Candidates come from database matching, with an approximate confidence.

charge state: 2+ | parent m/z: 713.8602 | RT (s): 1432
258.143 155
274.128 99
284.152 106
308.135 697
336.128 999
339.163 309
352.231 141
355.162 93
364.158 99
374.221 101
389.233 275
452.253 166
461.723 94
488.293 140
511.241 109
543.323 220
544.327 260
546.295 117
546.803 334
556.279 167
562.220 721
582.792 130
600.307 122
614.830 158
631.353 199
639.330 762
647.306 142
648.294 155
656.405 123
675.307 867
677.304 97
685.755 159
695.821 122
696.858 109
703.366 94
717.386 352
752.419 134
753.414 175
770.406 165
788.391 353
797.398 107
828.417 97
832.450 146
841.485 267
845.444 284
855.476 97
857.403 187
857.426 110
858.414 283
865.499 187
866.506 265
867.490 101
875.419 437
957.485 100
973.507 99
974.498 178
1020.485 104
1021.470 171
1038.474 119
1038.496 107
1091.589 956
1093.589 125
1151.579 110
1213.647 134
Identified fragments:
- y3, 389.233
- y5, 639.330
- y6, 752.419
- y7, 865.499
- y9, 1091.589
- y9++, 546.295
- y10++, 614.830
- b3, 336.128
- b5, 562.220
- b6, 675.307
- b7, 788.391
- b8, 875.419
- b9, 1038.496
- b10, 1151.579
- y2-H2O, 258.143
- b8-H2O, 857.403
- b9-H2O, 1020.485
- b9-NH3, 1021.470
- b9-NH3++, 511.241
- a3, 308.135
- int(HPE), 364.158
- int(PEIISY), 703.366
Top hit: [-17.0265]-QSHPEIISYLEK
Probability: 99%
Alternative assignments: n/a
Modifications: cyclisation to pyroglutamate on the N-terminus
Error: -5.7 ppm
Intensity explained: 53%
Bond coverage: 8 of 11
Protein match: LETM1 domain-containing protein 1 (LETMD1, Q6P1Q0)
Location: 189-200
Protein's organism: Homo sapiens
Precursor neutral mass: 1425.706 Da

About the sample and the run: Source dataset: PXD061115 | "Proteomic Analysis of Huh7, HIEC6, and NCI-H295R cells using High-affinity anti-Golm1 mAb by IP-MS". The sample originates from Homo sapiens. Experimental condition: strain: NCI-H295R; treatment: control IgG pull-down; extract: immunoprecipitation. Peptides were generated by digestion with trypsin. MS instrument: Bruker Daltonics timsTOF series.